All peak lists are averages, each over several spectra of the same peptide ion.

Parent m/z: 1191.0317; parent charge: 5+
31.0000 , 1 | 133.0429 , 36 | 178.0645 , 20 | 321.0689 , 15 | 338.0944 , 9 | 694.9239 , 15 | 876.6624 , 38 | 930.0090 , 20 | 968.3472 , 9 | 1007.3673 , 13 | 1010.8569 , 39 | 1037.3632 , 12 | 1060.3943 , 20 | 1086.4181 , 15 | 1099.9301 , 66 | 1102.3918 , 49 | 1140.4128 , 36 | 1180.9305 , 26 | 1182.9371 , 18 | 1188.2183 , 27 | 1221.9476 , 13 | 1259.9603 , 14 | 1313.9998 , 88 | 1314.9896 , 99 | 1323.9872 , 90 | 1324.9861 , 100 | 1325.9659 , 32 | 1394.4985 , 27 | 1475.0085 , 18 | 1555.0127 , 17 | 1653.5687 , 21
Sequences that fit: {"TTC[+57.0215]C[+57.0215]RPSC[+57.0215]C[+57.0215]RPQC[+57.0215]C[+57.0215]QSVC[+57.0215]C[+57.0215]QPTC[+57.0215]C[+57.0215]C[+57.0215]PSYC[+57.0215]VSSC[+57.0215]C[+57.0215]RPQC[+57.0215]C[+57.0215]QTTC[+57.0215]C[+57.0215]R": "uncertain, 60%"}
Interpreted peaks: 133.0429 = imm. C(cam); 321.0689 = int. C[+57.0215]C[+57.0215]; 968.3472 = y7-17; 1010.8569 = y15^2+; 1060.3943 = y16^2+; 1099.9301 = b17^2+; 1102.3918 = y25^3+; 1140.4128 = y17^2+; 1221.9476 = y18^2+; 1259.9603 = b19^2+; 1313.9998 = y20^2+; 1314.9896 = b20-18^2+; 1323.9872 = b20^2+

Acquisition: Sample species: Escherichia coli. Fragmentation: HCD.